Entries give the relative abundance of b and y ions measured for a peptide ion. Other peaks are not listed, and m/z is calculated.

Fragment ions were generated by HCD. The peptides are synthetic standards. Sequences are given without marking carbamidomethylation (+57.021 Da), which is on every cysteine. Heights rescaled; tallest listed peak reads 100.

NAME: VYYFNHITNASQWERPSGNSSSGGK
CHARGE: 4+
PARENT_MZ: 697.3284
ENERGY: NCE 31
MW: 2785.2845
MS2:
842.058 | 100.0 "y23^3+"
842.719 | 58.5 "b22^3+"
925.425 | 56.3 "y18^2+"
263.139 | 38.5 "b2"
896.413 | 29.0 "y24^3+"
981.967 | 27.5 "y19^2+"
787.704 | 27.3 "y22^3+"
782.361 | 26.1 "y15^2+"
674.816 | 15.5 "y13^2+"
147.113 | 14.1 "y1"
1050.496 | 13.8 "y20^2+"
874.901 | 13.5 "y17^2+"
817.880 | 12.4 "y16^2+"
693.316 | 12.2 "y8"
700.667 | 12.1 "y20^3+"
261.156 | 11.7 "y3"
348.188 | 10.2 "y4"
204.134 | 9.8 "y2"
738.845 | 9.5 "y14^2+"
824.373 | 9.4 "b6"
738.681 | 8.7 "y21^3+"
517.255 | 8.5 "y11^2+"
426.202 | 6.7 "b3"
1107.518 | 6.0 "y21^2+"
877.401 | 5.8 "y10"
877.402 | 5.8 "b14^2+"
581.776 | 5.1 "y12^2+"
522.252 | 4.9 "y6"
1162.545 | 4.0 "y12"
435.220 | 3.4 "y5"
1033.502 | 2.4 "y11"
1348.624 | 2.1 "y13"
439.204 | 1.9 "y10^2+"
937.457 | 1.8 "b7"
1563.715 | 1.7 "y15"
573.271 | 1.6 "b4"
636.295 | 1.2 "y7"
1047.495 | 1.1 "b17^2+"
388.186 | 0.9 "y12^3+"
1310.616 | 0.8 "b11"
617.286 | 0.7 "y18^3+"
1476.683 | 0.7 "y14"
412.690 | 0.6 "b6^2+"
1038.504 | 0.5 "b8"
1263.575 | 0.5 "b22^2+"
1181.052 | 0.4 "y22^2+"
1634.752 | 0.4 "y16"
1438.675 | 0.3 "b12"
687.314 | 0.3 "b5"
1152.547 | 0.2 "b9"

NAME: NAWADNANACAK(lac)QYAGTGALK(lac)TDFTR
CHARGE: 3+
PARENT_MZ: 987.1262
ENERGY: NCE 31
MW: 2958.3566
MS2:
1016.494 | 100.0 "y17^2+"
1238.638 | 68.8 "y11"
1080.568 | 63.2 "y9"
372.167 | 44.3 "b3"
1309.675 | 35.6 "y12"
639.310 | 33.3 "y5"
839.426 | 29.6 "y6"
423.235 | 29.2 "y3"
952.510 | 29.2 "y7"
175.119 | 27.4 "y1"
538.262 | 23.1 "y4"
1472.738 | 22.2 "y13"
186.087 | 21.2 "b2"
743.311 | 18.5 "b7"
1023.547 | 15.3 "y8"
936.479 | 14.6 "y16^2+"
443.204 | 14.2 "b4"
558.231 | 13.8 "b5"
276.167 | 13.3 "y2"
672.274 | 12.1 "b6"
928.391 | 8.0 "b9"
1181.616 | 5.5 "y10"
1600.797 | 4.0 "y14"
655.341 | 2.9 "y12^2+"
1088.421 | 2.2 "b10"
889.881 | 2.2 "b16^2+"
591.312 | 1.7 "y10^2+"
1060.976 | 1.4 "b20^2+"
1800.913 | 0.8 "y15"

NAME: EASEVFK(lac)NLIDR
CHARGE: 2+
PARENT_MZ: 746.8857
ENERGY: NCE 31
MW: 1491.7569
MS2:
175.119 | 100.0 "y1"
977.541 | 80.1 "y7"
830.473 | 63.3 "y6"
630.357 | 36.8 "y5"
403.230 | 27.7 "y3"
1076.610 | 22.8 "y8"
516.314 | 21.0 "y4"
1292.684 | 17.1 "y10"
863.415 | 14.9 "b7"
1205.652 | 14.4 "y9"
290.146 | 14.2 "y2"
417.162 | 12.0 "b4"
201.087 | 10.4 "b2"
603.330 | 9.3 "y9^2+"
489.274 | 6.9 "y7^2+"
1090.542 | 2.8 "b9"
1318.652 | 2.5 "b11"
682.364 | 1.9 "y11^2+"
545.774 | 1.6 "b9^2+"
659.830 | 1.4 "b11^2+"
977.457 | 1.2 "b8"